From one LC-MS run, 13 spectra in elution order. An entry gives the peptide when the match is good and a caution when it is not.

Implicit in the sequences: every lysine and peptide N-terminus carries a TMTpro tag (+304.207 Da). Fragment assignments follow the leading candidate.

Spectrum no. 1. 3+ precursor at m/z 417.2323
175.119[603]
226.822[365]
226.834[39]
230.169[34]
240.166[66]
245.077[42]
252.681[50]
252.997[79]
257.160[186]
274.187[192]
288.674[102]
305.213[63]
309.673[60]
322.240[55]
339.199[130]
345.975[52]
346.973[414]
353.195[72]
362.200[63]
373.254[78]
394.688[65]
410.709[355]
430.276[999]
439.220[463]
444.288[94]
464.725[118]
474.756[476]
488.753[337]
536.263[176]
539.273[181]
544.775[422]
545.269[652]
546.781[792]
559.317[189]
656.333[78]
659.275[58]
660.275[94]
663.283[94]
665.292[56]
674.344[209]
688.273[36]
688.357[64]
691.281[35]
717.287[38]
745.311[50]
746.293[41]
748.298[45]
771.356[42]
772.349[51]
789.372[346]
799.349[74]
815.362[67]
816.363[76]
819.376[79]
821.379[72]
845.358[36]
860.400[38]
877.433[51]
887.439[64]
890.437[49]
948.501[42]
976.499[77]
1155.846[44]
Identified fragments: 175.119 -> y1 | 274.187 -> y2 | 373.254 -> y3 | 430.276 -> y4 | 674.344 -> y6 | 789.372 -> y7 | 288.674 -> b2++ | 353.195 -> b3++ | 410.709 -> b4++ | 877.433 -> b5 | 439.220 -> b5++ | 976.499 -> b6 | 488.753 -> b6++ | 257.160 -> y2-NH3 | 656.333 -> y6-H2O | 771.356 -> y7-H2O | 772.349 -> y7-NH3 | 559.317 -> b2-NH3 | 688.357 -> b3-NH3 | 860.400 -> b5-NH3 | 948.501 -> a6 | 245.077 -> int DE | 305.213 -> cleaved tag
Peptide call: RDEDGVVR
Conf.: near certain
Mods: only the fixed ones
Chemical formula: C45[13C]7H89N15[15N]2O18
Backbone bonds with an ion: 7 of 7
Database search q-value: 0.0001
Observed mass: 1248.675 Da

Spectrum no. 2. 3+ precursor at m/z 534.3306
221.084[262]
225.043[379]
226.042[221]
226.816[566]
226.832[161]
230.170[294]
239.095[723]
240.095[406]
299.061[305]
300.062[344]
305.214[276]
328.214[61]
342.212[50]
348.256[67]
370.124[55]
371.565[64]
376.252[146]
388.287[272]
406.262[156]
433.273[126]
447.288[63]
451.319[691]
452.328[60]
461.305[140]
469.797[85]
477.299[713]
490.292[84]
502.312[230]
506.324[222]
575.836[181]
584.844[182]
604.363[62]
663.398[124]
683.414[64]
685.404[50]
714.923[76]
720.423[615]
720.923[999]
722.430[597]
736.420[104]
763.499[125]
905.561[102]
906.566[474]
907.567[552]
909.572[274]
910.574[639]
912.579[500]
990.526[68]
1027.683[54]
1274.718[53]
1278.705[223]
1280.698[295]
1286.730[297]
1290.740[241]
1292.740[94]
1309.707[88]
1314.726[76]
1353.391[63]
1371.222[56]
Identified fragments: 451.319 -> y1 | 663.398 -> y3 | 433.273 -> b1 | 683.414 -> b3 | 342.212 -> b3++ | 469.797 -> b5++ | 575.836 -> b7++ | 305.214 -> cleaved tag
Peptide call: QIHVRPDK
Conf.: likely
Observed mass: 1599.970 Da

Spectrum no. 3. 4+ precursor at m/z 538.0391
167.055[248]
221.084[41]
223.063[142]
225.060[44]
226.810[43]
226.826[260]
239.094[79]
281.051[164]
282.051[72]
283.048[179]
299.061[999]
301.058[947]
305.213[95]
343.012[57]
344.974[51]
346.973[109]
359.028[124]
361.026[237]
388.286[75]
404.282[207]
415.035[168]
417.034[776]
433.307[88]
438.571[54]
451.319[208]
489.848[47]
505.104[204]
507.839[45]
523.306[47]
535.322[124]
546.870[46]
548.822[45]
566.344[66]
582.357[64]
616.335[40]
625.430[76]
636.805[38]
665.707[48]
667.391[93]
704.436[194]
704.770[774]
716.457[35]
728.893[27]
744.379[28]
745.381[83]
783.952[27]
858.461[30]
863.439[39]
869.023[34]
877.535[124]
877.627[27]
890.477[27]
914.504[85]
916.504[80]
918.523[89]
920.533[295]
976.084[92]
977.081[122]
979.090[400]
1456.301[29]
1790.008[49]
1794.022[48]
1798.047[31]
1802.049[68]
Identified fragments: 451.319 -> y1 | 566.344 -> y2 | 667.391 -> y3 | 877.535 -> y5 | 404.282 -> b1 | 535.322 -> b2 | 636.805 -> b8++ | 433.307 -> y1-H2O | 305.213 -> cleaved tag
Peptide call: VMQSM(ox)THHPLTDK
Conf.: very likely
Mods: oxidation on M5
Chemical formula: C80[13C]14H155N21[15N]4O27S2
Backbone bonds with an ion: 6 of 12
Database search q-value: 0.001
Observed mass: 2148.127 Da

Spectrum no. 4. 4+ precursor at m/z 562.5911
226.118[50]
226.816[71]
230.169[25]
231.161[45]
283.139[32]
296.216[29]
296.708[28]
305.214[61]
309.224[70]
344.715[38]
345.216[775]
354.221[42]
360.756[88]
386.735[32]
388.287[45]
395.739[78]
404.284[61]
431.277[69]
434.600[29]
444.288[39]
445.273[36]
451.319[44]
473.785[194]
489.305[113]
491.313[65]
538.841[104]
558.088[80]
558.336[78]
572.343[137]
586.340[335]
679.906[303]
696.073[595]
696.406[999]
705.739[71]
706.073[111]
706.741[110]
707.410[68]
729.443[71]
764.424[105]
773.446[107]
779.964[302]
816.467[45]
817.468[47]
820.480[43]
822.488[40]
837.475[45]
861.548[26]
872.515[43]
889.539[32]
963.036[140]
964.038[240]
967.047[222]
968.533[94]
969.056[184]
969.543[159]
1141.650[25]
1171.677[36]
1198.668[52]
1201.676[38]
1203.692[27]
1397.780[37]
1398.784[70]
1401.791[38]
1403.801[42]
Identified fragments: 360.756 -> y3++ | 489.305 -> y6++ | 538.841 -> y7++ | 434.600 -> y9+++ | 679.906 -> y10++ | 729.443 -> y11++ | 779.964 -> y12++ | 837.475 -> y13++ | 231.161 -> b1++ | 345.216 -> b3++ | 395.739 -> b4++ | 889.539 -> b5 | 445.273 -> b5++ | 473.785 -> b6++ | 1171.677 -> b8 | 586.340 -> b8++ | 1398.784 -> b11 | 764.424 -> b12++ | 773.446 -> b4-NH3 | 386.735 -> b4-H2O++ | 872.515 -> b5-NH3 | 861.548 -> a5 | 558.088 -> precursor-H2O++++ | 558.336 -> precursor-NH3++++ | 226.118 -> int PQ | 283.139 -> int GPQ | 305.214 -> cleaved tag
Peptide call: RIDTVGPQVGAELKR
Conf.: near certain
Mods: only the fixed ones
Chemical formula: C86[13C]14H173N25[15N]4O28
Backbone bonds with an ion: 10 of 14
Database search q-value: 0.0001
Observed mass: 2246.335 Da

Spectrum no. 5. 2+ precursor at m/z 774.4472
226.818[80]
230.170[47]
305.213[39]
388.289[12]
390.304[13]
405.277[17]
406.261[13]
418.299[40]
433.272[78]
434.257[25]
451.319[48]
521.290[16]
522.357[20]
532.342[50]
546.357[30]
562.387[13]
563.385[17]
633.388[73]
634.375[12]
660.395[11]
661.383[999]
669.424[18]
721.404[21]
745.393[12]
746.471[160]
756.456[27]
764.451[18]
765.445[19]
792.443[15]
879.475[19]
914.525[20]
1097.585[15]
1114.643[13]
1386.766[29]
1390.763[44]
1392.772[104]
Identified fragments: 451.319 -> y1 | 522.357 -> y2 | 669.424 -> y3 | 756.456 -> y4 | 914.525 -> y6 | 1114.643 -> y8 | 434.257 -> b1 | 521.290 -> b2 | 634.375 -> b3 | 721.404 -> b4 | 792.443 -> b5 | 879.475 -> b6 | 1097.585 -> b8 | 406.261 -> a1 | 764.451 -> a5 | 765.445 -> precursor-H2O++ | 305.213 -> cleaved tag
Peptide call: ESLSASFAK
Conf.: very likely
Mods: only the fixed ones
Chemical formula: C57[13C]14H116N12[15N]4O21
Backbone bonds with an ion: 8 of 8
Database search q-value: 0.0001
Observed mass: 1546.880 Da

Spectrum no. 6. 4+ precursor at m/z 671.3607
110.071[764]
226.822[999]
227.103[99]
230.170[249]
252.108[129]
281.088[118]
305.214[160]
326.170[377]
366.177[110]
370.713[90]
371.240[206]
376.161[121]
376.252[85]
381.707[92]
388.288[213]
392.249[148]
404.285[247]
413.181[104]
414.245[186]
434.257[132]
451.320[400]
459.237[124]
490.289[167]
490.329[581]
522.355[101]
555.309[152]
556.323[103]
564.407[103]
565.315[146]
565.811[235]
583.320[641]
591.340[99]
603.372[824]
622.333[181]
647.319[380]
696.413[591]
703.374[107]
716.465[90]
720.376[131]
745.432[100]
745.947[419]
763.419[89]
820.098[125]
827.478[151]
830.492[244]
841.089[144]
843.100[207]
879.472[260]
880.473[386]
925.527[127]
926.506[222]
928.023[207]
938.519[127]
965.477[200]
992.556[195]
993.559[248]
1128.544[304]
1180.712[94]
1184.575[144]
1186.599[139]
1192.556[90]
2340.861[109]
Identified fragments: 647.319 -> y5 | 434.257 -> b1 | 490.329 -> b3++ | 603.372 -> b5++ | 696.413 -> b6++ | 745.947 -> b7++ | 827.478 -> b8++ | 371.240 -> y3-CH4SO | 583.320 -> y5-CH4SO | 720.376 -> y6-CH4SO | 965.477 -> y9-CH4SO | 1128.544 -> y10-CH4SO | 326.170 -> int PDI | 413.181 -> int PEW | 110.071 -> imm H | 305.214 -> cleaved tag
Peptide call: ELKPEWVYGTSHPDIM(ox)R
Conf.: very likely
Mods: oxidation on M16
Chemical formula: C109[13C]14H190N26[15N]4O34S
Backbone bonds with an ion: 7 of 16
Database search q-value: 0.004
Observed mass: 2681.414 Da

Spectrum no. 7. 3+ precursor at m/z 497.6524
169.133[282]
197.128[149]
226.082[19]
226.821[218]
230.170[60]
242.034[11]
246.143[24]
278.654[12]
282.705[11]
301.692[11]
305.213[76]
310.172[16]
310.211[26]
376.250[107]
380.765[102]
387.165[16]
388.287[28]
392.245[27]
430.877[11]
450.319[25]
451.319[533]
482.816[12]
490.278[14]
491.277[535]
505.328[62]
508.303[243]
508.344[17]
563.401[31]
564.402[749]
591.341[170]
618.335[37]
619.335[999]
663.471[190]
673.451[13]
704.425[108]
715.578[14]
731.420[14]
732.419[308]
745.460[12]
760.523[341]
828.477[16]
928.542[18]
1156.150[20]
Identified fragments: 451.319 -> y1 | 564.402 -> y2 | 282.705 -> y2++ | 663.471 -> y3 | 392.245 -> b1 | 505.328 -> b2 | 828.477 -> b5 | 305.213 -> cleaved tag
Peptide call: SLPPEVLK
Conf.: toss-up
Could also be: SLPEPVLK - toss-up
Two adjacent residues could be the other way round.
Observed mass: 1489.935 Da

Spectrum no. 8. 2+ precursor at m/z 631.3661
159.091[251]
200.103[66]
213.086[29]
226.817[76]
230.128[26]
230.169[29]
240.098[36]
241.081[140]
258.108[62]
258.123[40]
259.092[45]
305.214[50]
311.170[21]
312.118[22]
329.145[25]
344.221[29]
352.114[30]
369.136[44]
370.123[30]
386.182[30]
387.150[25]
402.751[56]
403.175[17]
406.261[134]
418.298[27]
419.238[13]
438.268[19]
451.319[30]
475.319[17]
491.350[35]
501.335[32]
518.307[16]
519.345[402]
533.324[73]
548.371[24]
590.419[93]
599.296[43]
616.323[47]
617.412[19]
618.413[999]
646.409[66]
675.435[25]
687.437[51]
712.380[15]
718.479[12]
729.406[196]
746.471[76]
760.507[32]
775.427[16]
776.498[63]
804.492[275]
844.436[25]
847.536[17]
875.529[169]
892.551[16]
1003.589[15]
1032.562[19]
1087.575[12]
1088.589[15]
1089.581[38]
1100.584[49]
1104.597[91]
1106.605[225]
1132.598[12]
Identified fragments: 616.323 -> y5 | 729.406 -> y6 | 844.436 -> y7 | 418.298 -> b1 | 533.324 -> b2 | 646.409 -> b3 | 403.175 -> y3-NH3 | 599.296 -> y5-NH3 | 712.380 -> y6-NH3 | 618.413 -> a3 | 311.170 -> int PVN | 305.214 -> cleaved tag
Peptide call: IDIPVNMR
Conf.: very likely
Mods: only the fixed ones
Chemical formula: C49[13C]7H97N13[15N]2O15S
Backbone bonds with an ion: 3 of 7
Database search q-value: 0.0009
Observed mass: 1260.718 Da

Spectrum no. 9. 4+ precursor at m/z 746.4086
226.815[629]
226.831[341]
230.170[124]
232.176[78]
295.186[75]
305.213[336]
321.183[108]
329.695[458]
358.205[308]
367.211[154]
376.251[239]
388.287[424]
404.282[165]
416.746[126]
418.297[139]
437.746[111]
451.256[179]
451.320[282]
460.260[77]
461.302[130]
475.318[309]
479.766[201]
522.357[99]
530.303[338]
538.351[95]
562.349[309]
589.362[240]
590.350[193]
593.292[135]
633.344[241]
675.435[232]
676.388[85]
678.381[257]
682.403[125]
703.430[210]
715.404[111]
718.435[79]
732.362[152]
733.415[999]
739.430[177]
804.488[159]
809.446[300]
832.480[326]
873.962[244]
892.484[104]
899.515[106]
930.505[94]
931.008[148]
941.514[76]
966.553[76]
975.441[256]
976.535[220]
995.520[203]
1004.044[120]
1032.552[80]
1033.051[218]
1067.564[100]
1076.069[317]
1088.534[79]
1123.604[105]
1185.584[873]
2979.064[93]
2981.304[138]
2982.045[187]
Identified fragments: 530.303 -> y4 | 732.362 -> y6 | 975.441 -> y8 | 1088.534 -> y9 | 1185.584 -> y10 | 593.292 -> y10++ | 809.446 -> y11++ | 873.962 -> y12++ | 930.505 -> y13++ | 1004.044 -> y14++ | 1032.552 -> y15++ | 1076.069 -> y16++ | 376.251 -> b1 | 475.318 -> b2 | 589.362 -> b3 | 676.388 -> b4 | 733.415 -> b5 | 832.480 -> b6 | 976.535 -> b8 | 1123.604 -> b9 | 899.515 -> b12++ | 995.520 -> y14-NH3++ | 1067.564 -> y16-NH3++ | 715.404 -> b5-H2O | 804.488 -> a6 | 562.349 -> int EK | 675.435 -> int LEK | 305.213 -> cleaved tag | 931.008 -> y13++ iso1
Peptide call: AVNSGVSGFLEKPINESDLQNR
Conf.: near certain
Mods: only the fixed ones
Chemical formula: C117[13C]14H214N32[15N]4O42
Backbone bonds with an ion: 16 of 21
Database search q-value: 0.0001
Observed mass: 2981.605 Da

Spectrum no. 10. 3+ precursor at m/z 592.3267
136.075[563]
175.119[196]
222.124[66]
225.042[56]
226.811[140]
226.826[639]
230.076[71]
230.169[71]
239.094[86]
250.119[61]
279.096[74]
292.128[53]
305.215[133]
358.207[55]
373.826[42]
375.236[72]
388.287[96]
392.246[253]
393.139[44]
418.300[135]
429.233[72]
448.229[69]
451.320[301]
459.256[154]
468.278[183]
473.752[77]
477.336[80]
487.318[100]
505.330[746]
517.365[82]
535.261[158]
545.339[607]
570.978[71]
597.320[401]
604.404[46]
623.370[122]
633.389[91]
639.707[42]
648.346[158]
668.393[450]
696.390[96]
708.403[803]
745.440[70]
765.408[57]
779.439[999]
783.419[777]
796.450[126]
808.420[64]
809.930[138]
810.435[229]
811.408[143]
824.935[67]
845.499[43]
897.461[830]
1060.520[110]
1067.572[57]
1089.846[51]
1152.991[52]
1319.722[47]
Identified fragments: 175.119 -> y1 | 375.236 -> y3 | 545.339 -> y5 | 708.403 -> y6 | 779.439 -> y7 | 392.246 -> b1 | 505.330 -> b2 | 668.393 -> b3 | 783.419 -> b4 | 897.461 -> b5 | 1067.572 -> b7 | 358.207 -> y3-NH3 | 487.318 -> b2-H2O | 765.408 -> b4-H2O | 477.336 -> a2 | 230.076 -> int DN | 279.096 -> int YD | 292.128 -> int AYG | 393.139 -> int YDN | 136.075 -> imm Y | 305.215 -> cleaved tag
Peptide call: SIYDNVAYGLTVR
Conf.: near certain
Mods: only the fixed ones
Chemical formula: C74[13C]7H128N18[15N]2O24
Backbone bonds with an ion: 10 of 12
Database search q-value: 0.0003
Observed mass: 1773.958 Da

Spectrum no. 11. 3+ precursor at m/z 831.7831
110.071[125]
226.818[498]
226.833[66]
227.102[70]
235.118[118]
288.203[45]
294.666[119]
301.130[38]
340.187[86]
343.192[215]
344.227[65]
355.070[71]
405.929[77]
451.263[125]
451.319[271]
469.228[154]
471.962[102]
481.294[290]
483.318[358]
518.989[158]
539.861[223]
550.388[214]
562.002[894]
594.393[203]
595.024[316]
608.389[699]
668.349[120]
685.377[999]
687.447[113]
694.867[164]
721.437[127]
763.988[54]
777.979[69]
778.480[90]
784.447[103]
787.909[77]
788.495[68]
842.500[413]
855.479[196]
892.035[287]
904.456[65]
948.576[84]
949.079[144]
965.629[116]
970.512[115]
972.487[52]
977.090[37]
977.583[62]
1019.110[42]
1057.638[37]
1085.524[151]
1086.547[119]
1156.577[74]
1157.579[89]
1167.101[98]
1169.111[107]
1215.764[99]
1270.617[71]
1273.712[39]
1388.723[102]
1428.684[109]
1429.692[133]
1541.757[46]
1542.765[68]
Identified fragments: 451.319 -> y1 | 550.388 -> y2 | 687.447 -> y3 | 344.227 -> y3++ | 788.495 -> y4 | 668.349 -> y8++ | 1057.638 -> b7 | 1273.712 -> b9 | 1388.723 -> b10 | 694.867 -> b10++ | 787.909 -> b11++ | 972.487 -> b14++ | 451.263 -> y5-H2O++ | 110.071 -> imm H
Peptide call: SRPLDAITDDWMTHVK
Conf.: very likely
Mods: only the fixed ones
Chemical formula: C98[13C]14H179N25[15N]4O32S
Backbone bonds with an ion: 9 of 15
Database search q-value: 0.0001
Observed mass: 2492.327 Da
Probably co-isolated: LKDLHPELEVIGTNADDAVPHYLR, 4+, precursor 831.71. Ions: 288.203 -> y2 | 685.377 -> y5 | 784.447 -> y6 | 855.479 -> y7 | 965.629 -> b3 | 970.512 -> y8 | 1156.577 -> y10 | 1215.764 -> b5 | 1270.617 -> y11 | 1428.684 -> y13

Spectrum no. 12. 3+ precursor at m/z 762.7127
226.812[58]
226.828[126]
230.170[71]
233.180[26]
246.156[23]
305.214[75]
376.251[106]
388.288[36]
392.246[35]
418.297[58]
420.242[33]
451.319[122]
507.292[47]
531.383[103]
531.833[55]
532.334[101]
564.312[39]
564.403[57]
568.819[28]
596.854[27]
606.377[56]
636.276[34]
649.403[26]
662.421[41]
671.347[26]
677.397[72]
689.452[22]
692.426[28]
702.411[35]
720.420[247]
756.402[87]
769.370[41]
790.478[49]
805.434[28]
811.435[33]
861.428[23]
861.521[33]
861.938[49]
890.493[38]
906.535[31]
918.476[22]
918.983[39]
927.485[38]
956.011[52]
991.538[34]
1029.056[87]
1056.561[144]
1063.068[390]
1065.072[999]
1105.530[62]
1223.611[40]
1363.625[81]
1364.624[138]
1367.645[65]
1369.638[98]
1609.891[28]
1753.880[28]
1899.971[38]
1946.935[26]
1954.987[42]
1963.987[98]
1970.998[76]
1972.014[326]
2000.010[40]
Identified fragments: 246.156 -> y2 | 636.276 -> y5 | 418.297 -> b1 | 531.383 -> b2 | 662.421 -> b3 | 790.478 -> b4 | 861.521 -> b5 | 671.347 -> y6-CH4SO | 305.214 -> cleaved tag
Peptide call: IIMQAFDADGNAVM(ox)NEAR
Conf.: very likely
Mods: oxidation on M14
Chemical formula: C90[13C]7H157N25[15N]2O32S2
Backbone bonds with an ion: 7 of 17
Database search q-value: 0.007
Observed mass: 2285.116 Da

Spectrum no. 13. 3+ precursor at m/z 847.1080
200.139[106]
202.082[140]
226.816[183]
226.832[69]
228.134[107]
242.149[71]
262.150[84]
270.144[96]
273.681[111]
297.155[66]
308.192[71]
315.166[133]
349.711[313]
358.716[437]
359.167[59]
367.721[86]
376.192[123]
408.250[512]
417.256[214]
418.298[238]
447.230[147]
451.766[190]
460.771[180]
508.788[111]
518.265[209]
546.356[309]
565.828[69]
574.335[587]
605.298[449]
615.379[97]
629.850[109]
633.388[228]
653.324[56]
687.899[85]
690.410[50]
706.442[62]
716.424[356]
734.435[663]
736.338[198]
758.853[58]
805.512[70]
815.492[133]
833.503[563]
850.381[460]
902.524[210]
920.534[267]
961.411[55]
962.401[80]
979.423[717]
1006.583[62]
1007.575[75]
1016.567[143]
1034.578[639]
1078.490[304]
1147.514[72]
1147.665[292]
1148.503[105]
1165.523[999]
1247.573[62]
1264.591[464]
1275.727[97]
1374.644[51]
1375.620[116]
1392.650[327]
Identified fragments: 262.150 -> y2 | 376.192 -> y3 | 447.230 -> y4 | 518.265 -> y5 | 605.298 -> y6 | 736.338 -> y7 | 850.381 -> y8 | 979.423 -> y9 | 1078.490 -> y10 | 1165.523 -> y11 | 1264.591 -> y12 | 1392.650 -> y13 | 418.298 -> b1 | 546.356 -> b2 | 633.388 -> b3 | 734.435 -> b4 | 833.503 -> b5 | 920.534 -> b6 | 1034.578 -> b7 | 1147.665 -> b8 | 1275.727 -> b9 | 359.167 -> y3-NH3 | 961.411 -> y9-H2O | 962.401 -> y9-NH3 | 1147.514 -> y11-H2O | 1148.503 -> y11-NH3 | 1247.573 -> y12-NH3 | 1374.644 -> y13-H2O | 1375.620 -> y13-NH3 | 615.379 -> b3-H2O | 716.424 -> b4-H2O | 815.492 -> b5-H2O | 902.524 -> b6-H2O | 1016.567 -> b7-H2O | 706.442 -> a4 | 805.512 -> a5 | 1006.583 -> a7 | 200.139 -> int NI-CO | 202.082 -> int SN | 228.134 -> int NI | 242.149 -> int IQ | 297.155 -> int SNI-H2O | 315.166 -> int SNI
Peptide call: LQSTVSNIQVSVENMSAANSR
Conf.: near certain
Mods: only the fixed ones
Chemical formula: C98[13C]7H180N30[15N]2O38S
Backbone bonds with an ion: 19 of 20
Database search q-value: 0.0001
Observed mass: 2538.302 Da

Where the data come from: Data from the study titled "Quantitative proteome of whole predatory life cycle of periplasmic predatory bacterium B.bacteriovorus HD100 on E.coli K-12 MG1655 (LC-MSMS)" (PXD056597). The sample material stems from Bdellovibrio bacteriovorus HD100. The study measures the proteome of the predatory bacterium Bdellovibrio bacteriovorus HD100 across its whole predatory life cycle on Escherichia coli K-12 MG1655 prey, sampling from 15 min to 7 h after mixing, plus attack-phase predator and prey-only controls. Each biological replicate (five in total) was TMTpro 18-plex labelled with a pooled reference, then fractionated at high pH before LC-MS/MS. Experimental condition: strain: HD100 and K-12 MG1655; material: cell pellet; genotype: wild type; medium: Ca/HEPES buffer. Protease for the digest: trypsin. The spectra were recorded on Orbitrap Fusion Lumos.